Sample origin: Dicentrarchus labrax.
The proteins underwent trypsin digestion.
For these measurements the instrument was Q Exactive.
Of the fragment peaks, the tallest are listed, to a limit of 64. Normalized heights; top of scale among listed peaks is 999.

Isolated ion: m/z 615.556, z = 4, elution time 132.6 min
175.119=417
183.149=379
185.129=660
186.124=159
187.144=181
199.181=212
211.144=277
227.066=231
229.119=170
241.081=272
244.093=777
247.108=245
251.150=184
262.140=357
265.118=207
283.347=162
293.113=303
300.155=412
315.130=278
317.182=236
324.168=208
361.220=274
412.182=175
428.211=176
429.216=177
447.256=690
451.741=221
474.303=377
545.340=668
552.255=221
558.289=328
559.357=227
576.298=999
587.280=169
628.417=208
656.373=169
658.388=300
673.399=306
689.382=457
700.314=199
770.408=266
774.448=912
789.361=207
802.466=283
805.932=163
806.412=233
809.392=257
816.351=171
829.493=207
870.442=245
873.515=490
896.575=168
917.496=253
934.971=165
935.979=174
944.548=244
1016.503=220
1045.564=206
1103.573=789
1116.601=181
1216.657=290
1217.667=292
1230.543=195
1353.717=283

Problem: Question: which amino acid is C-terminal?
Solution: It is lysine (K).

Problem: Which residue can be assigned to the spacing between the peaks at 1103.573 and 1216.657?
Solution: The gap equals 113.084 and corresponds to leucine or isoleucine (L/I), which has a residue mass of 113.084.

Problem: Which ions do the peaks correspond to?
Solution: y2 = 262.140; y4 = 447.256; y5 = 576.298; y6 = 689.382; y7 = 802.466; y8 = 917.496; y9 = 1103.573; y10 = 1216.657; y11 = 1353.717; y13^2+ = 770.408; y14^2+ = 805.932; y16^2+ = 934.971; y17^2+ = 1016.503; b2 = 185.129; b3 = 300.155; b4 = 428.211; y5-H2O = 558.289; internal ADQ = 315.130; internal SVH = 324.168; internal HLWD = 552.255; y10 isotope = 1217.667

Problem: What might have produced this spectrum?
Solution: LADQYEEASVHLWDLLEGKDK
Conf.: firm, 99%